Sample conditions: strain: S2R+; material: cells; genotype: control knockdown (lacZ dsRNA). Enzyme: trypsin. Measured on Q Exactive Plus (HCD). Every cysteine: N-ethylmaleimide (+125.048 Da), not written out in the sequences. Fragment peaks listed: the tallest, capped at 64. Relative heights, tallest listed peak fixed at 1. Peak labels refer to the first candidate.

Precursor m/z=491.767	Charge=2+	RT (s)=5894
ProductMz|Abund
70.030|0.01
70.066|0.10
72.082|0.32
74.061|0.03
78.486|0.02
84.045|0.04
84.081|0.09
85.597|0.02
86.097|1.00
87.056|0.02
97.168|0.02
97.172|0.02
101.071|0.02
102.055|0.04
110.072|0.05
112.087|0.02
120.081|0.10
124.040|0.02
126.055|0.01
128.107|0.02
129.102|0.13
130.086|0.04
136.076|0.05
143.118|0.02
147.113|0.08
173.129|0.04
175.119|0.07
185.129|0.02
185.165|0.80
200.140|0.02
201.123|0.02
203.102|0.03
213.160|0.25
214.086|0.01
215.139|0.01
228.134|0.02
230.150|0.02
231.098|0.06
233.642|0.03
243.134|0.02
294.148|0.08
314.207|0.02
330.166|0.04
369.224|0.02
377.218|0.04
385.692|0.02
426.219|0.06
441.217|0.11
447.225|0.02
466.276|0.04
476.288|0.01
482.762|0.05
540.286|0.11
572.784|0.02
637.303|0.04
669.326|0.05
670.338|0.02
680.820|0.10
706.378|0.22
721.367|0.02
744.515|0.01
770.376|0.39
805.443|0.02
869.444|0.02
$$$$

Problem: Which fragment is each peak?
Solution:
y1 +K 147.113
y2 +M[+15.9949] 294.148
y3 +F 441.217
y4 +V 540.286
y5 +E 669.326
y6 +T 770.376
y6++ 385.692
y7 +V 869.444
b2 +LV 213.160
b3 +T 314.207
y1-H2O 129.102
y1-NH3 130.086
y2-CH4SO 230.150
y3-CH4SO 377.218
y4-CH4SO 476.288
y6-CH4SO 706.378
y7-CH4SO 805.443
y7-H2O++ 426.219
a2 185.165
parent-H2O++ 482.762
internal VT-CO 173.129
internal VT 201.123
internal TE-CO 203.102
internal TE 231.098
internal VTE 330.166
imm(V) 72.082
imm(T) 74.061
imm(E-H2O) 84.045
imm(K-NH3) 84.081
imm(L/I) 86.097
imm(E) 102.055
imm(F) 120.081

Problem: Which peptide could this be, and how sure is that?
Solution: LVTEVFM[+15.9949]K
Conf.: 99%
Competing matches: none in contention

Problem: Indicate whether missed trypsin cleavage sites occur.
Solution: No missed sites.